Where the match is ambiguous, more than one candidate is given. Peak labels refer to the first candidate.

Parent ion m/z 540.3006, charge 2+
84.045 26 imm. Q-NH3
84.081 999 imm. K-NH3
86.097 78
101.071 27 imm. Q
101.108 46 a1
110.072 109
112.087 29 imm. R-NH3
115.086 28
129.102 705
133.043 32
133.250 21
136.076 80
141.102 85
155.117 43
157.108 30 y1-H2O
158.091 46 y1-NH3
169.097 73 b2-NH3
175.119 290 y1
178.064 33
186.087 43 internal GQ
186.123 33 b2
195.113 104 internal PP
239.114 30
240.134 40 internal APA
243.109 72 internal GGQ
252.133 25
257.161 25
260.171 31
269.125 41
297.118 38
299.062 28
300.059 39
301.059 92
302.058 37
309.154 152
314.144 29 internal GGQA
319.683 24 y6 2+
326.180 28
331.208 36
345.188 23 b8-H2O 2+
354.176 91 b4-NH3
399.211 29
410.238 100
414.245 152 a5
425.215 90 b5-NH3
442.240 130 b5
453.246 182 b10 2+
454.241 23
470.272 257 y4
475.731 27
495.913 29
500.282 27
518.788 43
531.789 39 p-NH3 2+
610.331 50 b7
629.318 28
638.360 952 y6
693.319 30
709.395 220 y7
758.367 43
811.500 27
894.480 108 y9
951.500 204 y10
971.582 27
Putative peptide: KGGQAPAPPTR (near certain)
Elemental formula: C46H78N16O14
Calculated monoisotopic mass: 1078.5883 Da
Error: -1.6 ppm
Backbone bonds with an ion: 6 of 10
Source protein: Scinderin (SCIN, Q9Y6U3)
Protein's organism: Homo sapiens
Order not fixed by the main ion series: G3-Q4, P6-A7, P8-T10

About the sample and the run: The biological material was derived from Homo sapiens. Sample conditions: material: cartilage tissue; clinical group: osteoarthritis; extract: tryptic peptide digest. Peptides were produced with trypsin as the protease. Precursors were fragmented using HCD; instrument: Q Exactive.